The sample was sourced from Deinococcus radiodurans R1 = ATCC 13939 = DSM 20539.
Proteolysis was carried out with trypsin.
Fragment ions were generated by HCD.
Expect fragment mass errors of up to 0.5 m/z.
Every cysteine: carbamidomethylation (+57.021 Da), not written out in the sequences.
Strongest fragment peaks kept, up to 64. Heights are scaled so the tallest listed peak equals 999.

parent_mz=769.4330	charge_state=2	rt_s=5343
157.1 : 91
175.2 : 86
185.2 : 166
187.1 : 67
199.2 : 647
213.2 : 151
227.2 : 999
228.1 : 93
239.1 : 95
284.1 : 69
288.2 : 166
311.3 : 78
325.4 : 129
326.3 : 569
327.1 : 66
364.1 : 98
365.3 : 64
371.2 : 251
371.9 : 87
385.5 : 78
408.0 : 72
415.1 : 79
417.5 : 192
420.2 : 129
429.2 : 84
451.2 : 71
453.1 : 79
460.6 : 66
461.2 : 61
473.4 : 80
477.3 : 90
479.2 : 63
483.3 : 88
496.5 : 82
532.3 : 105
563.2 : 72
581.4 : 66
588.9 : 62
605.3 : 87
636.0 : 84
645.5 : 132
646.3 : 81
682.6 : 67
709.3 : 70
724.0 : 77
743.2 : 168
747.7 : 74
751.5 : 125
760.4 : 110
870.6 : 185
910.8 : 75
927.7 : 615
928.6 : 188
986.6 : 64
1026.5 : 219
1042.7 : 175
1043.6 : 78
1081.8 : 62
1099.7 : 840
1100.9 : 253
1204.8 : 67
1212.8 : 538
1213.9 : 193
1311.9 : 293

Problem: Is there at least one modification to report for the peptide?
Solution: No, there is none to report.

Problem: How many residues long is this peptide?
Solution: 14 amino acid residues.

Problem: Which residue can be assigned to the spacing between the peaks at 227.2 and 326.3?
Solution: A gap of 99.1 fits valine (V), residue mass 99.1.

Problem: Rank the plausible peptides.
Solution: LIVIGDGPQLDELR, probability 99%

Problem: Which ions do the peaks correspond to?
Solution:
157.1 → y1-H2O
175.2 → y1
199.2 → a2
227.2 → b2
288.2 → y2
326.3 → b3
417.5 → y3
496.5 → b5
532.3 → y4
645.5 → y5
747.7 → b8-H2O
760.4 → precursor-H2O 2+
870.6 → y7
927.7 → y8
928.6 → y8 13C
1042.7 → y9
1043.6 → y9 13C
1081.8 → y10-H2O
1099.7 → y10
1100.9 → y10 13C
1212.8 → y11
1213.9 → y11 13C
1311.9 → y12

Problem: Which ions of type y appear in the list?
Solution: y1, y2, y3, y4, y5, y7, y8, y9, y10, y11 and y12.

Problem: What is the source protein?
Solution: First mannosyl transferase (DR_A0040, Q9RZB4), residues 226 to 239.

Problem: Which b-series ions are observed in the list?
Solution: b2, b3 and b5.

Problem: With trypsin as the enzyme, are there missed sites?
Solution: Missed cleavages: none.